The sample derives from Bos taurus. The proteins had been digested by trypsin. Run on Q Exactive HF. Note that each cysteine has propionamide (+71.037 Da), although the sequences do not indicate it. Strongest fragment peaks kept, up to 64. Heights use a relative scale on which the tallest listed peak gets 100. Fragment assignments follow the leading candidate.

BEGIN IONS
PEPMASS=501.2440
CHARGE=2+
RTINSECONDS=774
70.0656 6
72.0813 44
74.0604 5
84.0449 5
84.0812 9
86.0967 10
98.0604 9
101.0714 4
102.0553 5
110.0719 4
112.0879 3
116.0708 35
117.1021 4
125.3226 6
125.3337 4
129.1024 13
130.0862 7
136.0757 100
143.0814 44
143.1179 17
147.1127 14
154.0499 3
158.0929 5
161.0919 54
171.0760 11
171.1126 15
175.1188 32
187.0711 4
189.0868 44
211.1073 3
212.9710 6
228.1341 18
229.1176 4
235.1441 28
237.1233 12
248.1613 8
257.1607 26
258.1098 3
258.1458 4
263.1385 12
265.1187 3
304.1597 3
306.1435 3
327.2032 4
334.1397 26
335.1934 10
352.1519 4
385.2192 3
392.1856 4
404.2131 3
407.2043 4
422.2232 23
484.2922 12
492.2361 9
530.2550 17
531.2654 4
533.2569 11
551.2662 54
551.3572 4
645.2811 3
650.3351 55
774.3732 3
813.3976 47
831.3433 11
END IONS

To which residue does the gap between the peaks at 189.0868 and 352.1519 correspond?
The gap comes to 163.0651. The residue that fits is tyrosine (Y), residue mass 163.0633.

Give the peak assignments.
y1+ = 147.11; y2+ = 248.16; y3+ = 335.19; y4+ = 422.22; y5+ = 551.27; y6+ = 650.34; y7+ = 813.40; y7++ = 407.20; b2+ = 189.09; b3+ = 352.15; y1-H2O+ = 129.10; y1-NH3+ = 130.09; y4-H2O+ = 404.21; y5-H2O+ = 533.26; b2-H2O+ = 171.08; b3-H2O+ = 334.14; a2+ = 161.09; parent-H2O++ = 492.24; internal-VE-H2O = 211.11; internal-VE = 229.12; internal-YV-CO = 235.14; internal-TY-CO = 237.12; internal-YV = 263.14; internal-TY = 265.12; imm(V) = 72.08; imm(T) = 74.06; imm(E-H2O) = 84.04; imm(K-NH3) = 84.08; imm(E) = 102.06; imm(Y) = 136.08

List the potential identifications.
#1 STYVESSTK - 0.99

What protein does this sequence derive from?
Putative lipid scramblase CLPTM1 (CLPTM1, Q2NL17), residues 461 to 469.

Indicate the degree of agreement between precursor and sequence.
m/z (calc) = 501.2429; error = +2.1 ppm.